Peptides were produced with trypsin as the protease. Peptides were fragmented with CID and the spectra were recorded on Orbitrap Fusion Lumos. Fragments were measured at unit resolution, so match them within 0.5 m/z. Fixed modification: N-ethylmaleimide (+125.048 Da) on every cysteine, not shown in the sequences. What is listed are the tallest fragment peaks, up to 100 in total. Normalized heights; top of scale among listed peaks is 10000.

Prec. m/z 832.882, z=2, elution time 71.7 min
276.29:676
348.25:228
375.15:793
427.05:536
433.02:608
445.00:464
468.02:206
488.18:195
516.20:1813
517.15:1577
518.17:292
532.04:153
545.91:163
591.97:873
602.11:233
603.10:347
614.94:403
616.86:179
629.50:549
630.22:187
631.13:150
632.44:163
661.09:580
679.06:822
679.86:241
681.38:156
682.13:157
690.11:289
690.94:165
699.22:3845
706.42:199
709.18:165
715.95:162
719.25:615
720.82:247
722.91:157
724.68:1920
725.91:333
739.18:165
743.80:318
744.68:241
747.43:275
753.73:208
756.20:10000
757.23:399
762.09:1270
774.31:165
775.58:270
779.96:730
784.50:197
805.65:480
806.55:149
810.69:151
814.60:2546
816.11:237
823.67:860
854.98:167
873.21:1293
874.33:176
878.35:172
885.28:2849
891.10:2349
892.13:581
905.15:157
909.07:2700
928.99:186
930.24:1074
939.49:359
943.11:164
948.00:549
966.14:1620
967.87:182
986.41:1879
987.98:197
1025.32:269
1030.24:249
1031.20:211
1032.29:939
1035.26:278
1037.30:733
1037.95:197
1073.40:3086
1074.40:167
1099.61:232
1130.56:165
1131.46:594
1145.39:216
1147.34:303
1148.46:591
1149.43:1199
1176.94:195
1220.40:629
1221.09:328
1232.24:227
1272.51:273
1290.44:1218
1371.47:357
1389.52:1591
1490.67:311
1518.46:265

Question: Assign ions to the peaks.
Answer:
y3	375.15
b3-H2O	427.05
b3	445.00
b4	591.97
y5	602.11
b5-H2O	661.09
b5	679.06
b5 isotope	679.86
y6	699.22
y12++	724.68
y7	756.20
y7 isotope	757.23
b6-H2O	762.09
b6	779.96
prec-H2O++	823.67
y8	885.28
b7-H2O	891.10
b7-H2O isotope	892.13
b7	909.07
b8	966.14
y9	986.41
a9	1035.26
y10	1073.40
y10 isotope	1074.40
y11	1220.40
b11	1290.44
b12-H2O	1371.47
b12	1389.52

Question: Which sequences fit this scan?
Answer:
1. DTCFSTEGPNLVTR [0.99]

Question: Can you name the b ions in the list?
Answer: b3, b4, b5, b6, b7, b8, b11 and b12.

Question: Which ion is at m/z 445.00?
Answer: m/z 445.00 corresponds to b3, i.e. the first 3 residues (DTC), charge 1+.

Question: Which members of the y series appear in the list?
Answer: y3, y5, y6, y7, y8, y9, y10, y11 and y12.

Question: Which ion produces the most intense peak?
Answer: Ion y7 is the peak at m/z 756.20: the last 7 residues (GPNLVTR), charge 1+.